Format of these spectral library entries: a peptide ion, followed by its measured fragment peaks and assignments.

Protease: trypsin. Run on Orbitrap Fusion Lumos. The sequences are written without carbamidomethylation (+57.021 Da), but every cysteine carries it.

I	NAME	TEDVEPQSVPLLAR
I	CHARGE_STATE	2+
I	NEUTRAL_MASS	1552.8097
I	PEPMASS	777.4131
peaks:
(175.1188,28) [y1]
(187.1074,62) [internal SV]
(203.1024,60) [a2]
(213.0864,17) [b2-H2O]
(215.1022,33) [internal DV]
(226.1183,41) [internal PQ]
(229.1169,13) [internal VE]
(231.0971,96) [b2]
(246.1561,15) [y2]
(295.1395,15) [internal PQS-H2O]
(313.1500,22) [internal PQS]
(326.1335,11) [internal EDV-H2O]
(328.1129,30) [b3-H2O]
(337.1490,18)
(344.1447,32) [internal EDV]
(346.1236,289) [b3]
(394.2061,28)
(399.1859,11)
(406.1710,15)
(412.2179,18) [internal PQSV]
(417.1970,64) [a4]
(427.1803,19) [b4-H2O]
(430.1454,12)
(445.1921,43) [b4]
(457.1533,15)
(475.1661,19)
(552.3502,31) [y5-NH3]
(556.2237,20) [b5-H2O]
(569.3759,208) [y5]
(574.2334,20) [b5]
(668.4445,42) [y6]
(755.4757,112) [y7]
(866.5085,13) [y8-NH3]
(883.5367,44) [y8]
(962.5714,11) [y9-H2O]
(963.5632,38) [y9-NH3]
(980.5862,1000) [y9]
(1091.6176,34) [y10-H2O]
(1109.6285,167) [y10]
(1208.7000,33) [y11]
(1323.7227,43) [y12]
Conf.: high, 99%

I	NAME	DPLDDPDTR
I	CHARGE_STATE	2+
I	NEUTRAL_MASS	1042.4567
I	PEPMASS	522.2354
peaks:
(101.0709,18)
(110.0712,70)
(120.0808,26)
(125.0708,26)
(129.1022,52)
(136.0756,26)
(157.0968,23)
(158.0915,16) [y1-NH3]
(167.0814,47)
(171.0761,12)
(173.1283,151)
(175.1188,104) [y1]
(183.1490,96) [internal PL-CO]
(185.0919,398) [a2]
(195.0761,27) [b2-H2O]
(196.0603,73)
(201.1232,103) [internal LD-CO]
(211.1438,39) [internal PL]
(213.0867,301) [b2]
(217.1335,89)
(221.1029,16)
(221.1281,28)
(229.1183,19) [internal LD]
(232.1399,15)
(242.1205,13)
(244.6270,16) [y4²⁺]
(245.1277,54)
(249.0976,35)
(249.1235,22)
(266.1242,27)
(267.1075,48)
(276.1662,937) [y2]
(303.1769,30)
(308.1603,53) [b3-H2O]
(314.1479,18)
(326.1705,159) [b3]
(328.1136,11) [internal DDP]
(332.1606,13)
(344.1454,16) [internal LDD]
(364.1496,19)
(374.1701,60) [y3-NH3]
(377.1552,11)
(391.1930,29) [y3]
(395.1660,28)
(414.1745,25)
(423.1850,12) [b4-H2O]
(441.1974,137) [b4]
(446.1768,17)
(461.2030,10)
(463.2064,81)
(470.2319,11) [y4-H2O]
(471.2200,47) [y4-NH3]
(483.2325,32)
(487.7180,23)
(488.2457,1000) [y4]
(511.2273,42)
(528.2495,14)
(542.2333,10)
(543.2323,15)
(556.2241,65) [b5]
(568.2357,11)
(586.2527,12)
(603.2725,269) [y5]
(611.2909,17)
(627.2766,26)
(638.3480,54)
(639.2892,31)
(653.2776,32) [b6]
(700.2858,39) [y6-H2O]
(709.3015,31)
(718.2993,633) [y6]
(722.3231,15)
(728.3132,73)
(733.2668,14)
(753.3745,63)
(813.3694,18) [y7-H2O]
(831.3834,382) [y7]
(837.3651,52)
(838.3525,54)
(841.3679,15)
(855.3762,248)
(914.4097,34)
(915.4055,159)
(928.4246,16)
(928.4345,140) [y8]
(957.3986,74)
(992.4340,360)
(1008.4292,27)
(1026.4740,59)
(1043.4851,71)
(1086.4426,35)
(1103.4637,63)
(1121.4775,40)
(1233.5175,18)
(1251.5309,188)
(1268.5465,178)
(1277.5360,13)
(1347.5830,69)
(1365.5985,294)
(1452.6276,289)
Conf.: high, 99%

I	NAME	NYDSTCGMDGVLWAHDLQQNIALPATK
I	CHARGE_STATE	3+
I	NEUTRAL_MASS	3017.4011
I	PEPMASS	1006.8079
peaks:
(101.0706,14) [imm Q]
(104.2710,13)
(110.0710,35) [imm H]
(119.0475,17)
(129.1017,59) [y1-H2O]
(132.1564,13)
(133.0430,29) [imm C(cam)]
(136.0755,275) [imm Y]
(141.1022,26) [internal PA-CO]
(146.0597,70)
(147.1121,36) [y1]
(159.0910,53) [imm W]
(169.0969,51) [internal PA]
(178.1876,27)
(188.0704,21)
(191.0814,36)
(203.0645,20) [internal DS]
(209.1041,25) [internal AH]
(219.4705,19)
(228.0619,32)
(230.1487,63) [y2-H2O]
(233.0926,110)
(248.1599,202) [y2]
(250.1181,617) [a2]
(261.0861,145) [b2-NH3]
(262.1953,23)
(270.1454,134) [internal PAT]
(278.1125,249) [b2]
(279.0959,31) [internal YD]
(286.1030,30)
(291.5972,21)
(319.1962,48) [y3]
(349.0957,41) [internal CGM]
(358.1031,32)
(371.0465,24)
(374.9984,20)
(376.1137,75) [b3-NH3]
(393.1387,94) [b3]
(398.2387,117) [y4-H2O]
(416.2497,1000) [y4]
(418.1256,23)
(428.1210,26)
(431.1574,29)
(449.1633,32)
(459.1447,30)
(462.1544,28) [b4-H2O]
(480.1696,23) [b4]
(489.2337,39)
(511.3209,25) [y5-H2O]
(519.1767,26)
(529.3298,101) [y5]
(544.0568,25)
(573.2670,23)
(600.3740,76) [y6]
(620.2121,30)
(623.2946,35)
(713.4567,24) [y7]
(736.3378,43)
(849.4139,33)
(909.9937,26) [y16²⁺]
(920.4628,67)
(991.4830,40)
(992.4838,41)
(1033.5460,36)
(1084.6107,25)
(1104.5797,75)
(1106.5350,46)
(1140.0786,26)
(1196.7045,51) [y11]
(1220.6268,35)
(1290.6497,47)
(1404.7502,26)
(1448.7803,45) [y13]
(1705.8850,31) [y15]
(1975.0802,66) [y18]
Conf.: high, 99%

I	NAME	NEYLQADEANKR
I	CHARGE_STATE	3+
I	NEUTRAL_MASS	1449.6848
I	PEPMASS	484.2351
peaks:
(101.0702,100) [imm Q]
(102.0542,99) [imm E]
(110.0705,80)
(120.0801,111)
(129.0653,34)
(129.1019,244)
(130.0861,59)
(131.1168,47)
(136.0755,840) [imm Y]
(140.0810,48)
(141.0652,32)
(143.1163,37)
(147.1118,110)
(155.0807,42)
(157.0603,32)
(158.0917,66) [y1-NH3]
(158.3775,25)
(168.0757,61)
(169.0604,63)
(175.1185,256) [y1]
(178.2110,68)
(185.0553,36)
(185.1265,103)
(197.1276,48)
(199.0706,61)
(202.2433,31)
(209.0921,43)
(216.0972,201) [a2]
(225.1225,38)
(226.0808,63) [b2-H2O]
(226.1183,44)
(230.1083,38)
(240.0968,49)
(240.1334,51)
(242.1497,68)
(244.0918,61) [b2]
(249.1590,113)
(251.1001,84)
(258.1434,70)
(262.1505,186)
(277.1532,54)
(283.1031,60)
(284.0869,103)
(300.1669,46) [y5-H2O²⁺]
(303.0970,65)
(304.1595,50)
(313.1895,42)
(334.6503,49)
(353.1821,35)
(356.1547,39)
(373.1023,59)
(373.1823,172)
(385.1301,55)
(390.2097,436)
(402.2026,80) [y7²⁺]
(406.4158,38)
(407.1573,50) [b3]
(417.2558,40) [y3]
(419.1555,64)
(457.2239,169) [y8-H2O²⁺]
(466.2279,211) [y8²⁺]
(475.7004,1000)
(488.2096,101)
(488.2905,95) [y4]
(505.2368,592)
(512.2429,62)
(561.1913,84)
(604.3065,62) [y10²⁺]
(617.3307,115) [y5]
(629.3378,46)
(668.2982,234)
(704.3422,57)
(732.3635,152) [y6]
(743.3787,68)
(770.3303,39)
(783.3271,208)
(803.3986,414) [y7]
(840.3483,193)
(914.4276,71)
(914.4366,405) [y8-NH3]
(931.4572,199) [y8]
(938.6761,39)
(950.3714,104)
(1044.5404,210) [y9]
Conf.: high, 99%

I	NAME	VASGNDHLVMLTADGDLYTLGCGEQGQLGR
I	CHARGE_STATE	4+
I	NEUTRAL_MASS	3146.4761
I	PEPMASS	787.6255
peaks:
(101.0709,24) [imm Q]
(104.0528,23) [imm M]
(133.0430,43) [imm C(cam)]
(136.0756,252) [imm Y]
(143.1178,137) [a2]
(159.0762,19) [internal AS]
(171.1126,109) [b2]
(173.0916,32) [internal TA]
(175.1188,61) [y1]
(187.0710,42) [internal AD]
(187.1440,59) [internal LT-CO]
(197.1287,24) [internal LT-H2O]
(215.1137,20) [y2-NH3]
(215.1388,45) [internal LT]
(218.0590,47) [internal GC]
(230.0806,19)
(232.1401,194) [y2]
(247.1078,41) [internal YT-H2O]
(265.1181,40) [internal YT]
(288.0823,81) [internal DGD]
(288.1187,37) [internal TAD]
(297.1204,29)
(314.1443,20) [internal QGQ]
(328.1622,22)
(345.2238,147) [y3]
(347.1017,31) [internal CGE]
(359.1193,96) [internal ADGD]
(360.1916,52)
(404.1238,20) [internal GCGE]
(442.1552,36)
(460.1670,118)
(473.2827,41) [y4]
(483.1970,22)
(502.7339,43) [y9²⁺]
(511.1829,20)
(512.7458,21) [b10²⁺]
(525.7505,19)
(530.3048,306) [y5]
(544.2440,22)
(555.2326,35)
(573.2507,64)
(596.7979,21)
(597.2894,20)
(624.2727,59)
(636.3033,22)
(641.3353,78) [y6-NH3]
(653.3018,25) [a7]
(658.3624,258) [y6]
(667.3161,22)
(681.2974,49) [b7]
(695.3170,47)
(704.2933,37)
(705.3104,32)
(718.3016,28)
(723.3451,105) [y27⁴⁺]
(736.3162,19)
(766.3832,36) [a8]
(767.3705,31) [y14-H2O²⁺]
(769.3928,32) [y7-H2O]
(776.3687,33)
(794.3787,214) [b8]
(827.4005,41) [y8-NH3]
(844.4260,445) [y8]
(854.3851,96)
(865.4492,34) [a9]
(880.4323,20)
(893.4463,338) [b9]
(925.4177,71)
(967.4617,110)
(986.4473,22) [y9-H2O]
(987.4457,47)
(996.4896,22) [a10]
(1004.4572,320) [y9]
(1024.4863,266) [b10]
(1026.4734,35)
(1038.5010,51)
(1044.4513,40) [y10-NH3]
(1050.5052,40)
(1061.4775,1000) [y10]
(1068.5092,25)
(1121.5383,94)
(1137.5704,205) [b11]
(1139.5557,52)
(1174.5627,271) [y11]
(1220.6055,142) [b12-H2O]
(1238.6176,86) [b12]
(1239.6060,31)
(1254.5801,20)
(1257.5951,20) [y12-H2O]
(1275.6082,225) [y12]
(1309.6519,19) [b13]
(1363.5953,21)
(1420.6646,28) [y13-H2O]
(1424.6833,49) [b14]
(1426.6331,92)
(1438.6719,68) [y13]
(1497.6714,40)
(1578.7229,76) [b16-H2O]
(1596.7303,225) [b16]
(1692.8060,23)
Conf.: high, 99%